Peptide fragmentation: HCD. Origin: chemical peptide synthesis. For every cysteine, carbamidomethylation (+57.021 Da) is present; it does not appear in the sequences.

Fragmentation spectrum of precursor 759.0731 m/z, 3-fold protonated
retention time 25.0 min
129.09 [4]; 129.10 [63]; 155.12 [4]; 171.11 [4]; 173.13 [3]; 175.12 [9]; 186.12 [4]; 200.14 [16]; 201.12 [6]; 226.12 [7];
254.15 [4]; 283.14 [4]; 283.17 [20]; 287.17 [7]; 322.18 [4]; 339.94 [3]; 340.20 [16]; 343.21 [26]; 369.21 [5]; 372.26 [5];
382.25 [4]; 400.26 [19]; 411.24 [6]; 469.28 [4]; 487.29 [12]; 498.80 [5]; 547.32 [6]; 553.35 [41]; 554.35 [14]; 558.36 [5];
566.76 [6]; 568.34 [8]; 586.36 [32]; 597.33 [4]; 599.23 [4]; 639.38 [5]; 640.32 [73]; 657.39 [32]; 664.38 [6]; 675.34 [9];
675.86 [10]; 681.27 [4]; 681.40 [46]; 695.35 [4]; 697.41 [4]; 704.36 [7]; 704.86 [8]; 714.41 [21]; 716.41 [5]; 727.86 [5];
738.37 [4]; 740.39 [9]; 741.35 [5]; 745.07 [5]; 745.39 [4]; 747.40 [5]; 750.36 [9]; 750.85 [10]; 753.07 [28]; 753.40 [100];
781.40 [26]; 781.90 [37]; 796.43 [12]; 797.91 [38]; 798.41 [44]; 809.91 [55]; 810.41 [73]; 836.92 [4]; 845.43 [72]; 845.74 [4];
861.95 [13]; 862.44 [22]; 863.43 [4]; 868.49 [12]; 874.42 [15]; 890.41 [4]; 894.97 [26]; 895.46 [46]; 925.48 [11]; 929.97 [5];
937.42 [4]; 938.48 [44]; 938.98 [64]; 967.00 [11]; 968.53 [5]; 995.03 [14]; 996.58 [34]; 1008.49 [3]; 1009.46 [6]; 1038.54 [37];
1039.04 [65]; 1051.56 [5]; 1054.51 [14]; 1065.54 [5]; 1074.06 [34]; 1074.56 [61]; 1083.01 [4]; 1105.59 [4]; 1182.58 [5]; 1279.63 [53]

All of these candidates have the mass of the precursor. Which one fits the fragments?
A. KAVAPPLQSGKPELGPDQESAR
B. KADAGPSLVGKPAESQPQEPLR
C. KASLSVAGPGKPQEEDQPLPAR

Best fit: C
Per candidate, the matched b and y ions number 4 for A, 6 for B and 35 for C.

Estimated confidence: 99%
Fragment ions: p-NH3^3+ = 753.40, y11^2+ = 640.32, y15^2+ isotope = 810.41, y16^2+ = 845.43, y20^2+ isotope = 1039.04, y18^2+ isotope = 938.98, y21^2+ isotope = 1074.56, y15^2+ = 809.91, y11 = 1279.63, y17^2+ isotope = 895.46, y6 = 681.40, y18^2+ = 938.48, b16^2+ isotope = 798.41, y5 = 553.35, b16^2+ = 797.91, y14^2+ isotope = 781.90, y20^2+ = 1038.54, y21^2+ = 1074.06, b11 = 996.58, b6 = 586.36, b7 = 657.39, p-H2O^3+ = 753.07, y3 = 343.21, y17^2+ = 894.97, y14^2+ = 781.40, b8 = 714.41, int PGK = 283.17, b4 = 400.26, int GPGK = 340.20, b2 = 200.14, y9 = 1054.51, y19^2+ = 995.03, b17^2+ = 861.95, b10 = 868.49, y7 = 796.43, b5 = 487.29, y8 = 925.48, b19^2+ = 967.00, b14^2+ = 675.86, y1 = 175.12, b15^2+ = 740.39, b6-H2O = 568.34, y12^2+ isotope = 704.86, b3 = 287.17, y12^2+ = 704.36, int PQ = 226.12, y6-NH3 = 664.38, b12^2+ = 547.32, int SL = 201.12, int GKPQ = 411.24, b7-H2O = 639.38, y10 = 1182.58, b11^2+ = 498.80, a4 = 372.26, y18-NH3^2+ = 929.97, y21-NH3^2+ = 1065.54, a6 = 558.36, y16-NH3^2+ = 836.92, b4-H2O = 382.25, y12-H2O^2+ = 695.35, int VA = 171.11, int GK = 186.12, b5-H2O = 469.28, int PQEED = 599.23, int AGPG = 283.14, int SL-CO = 173.13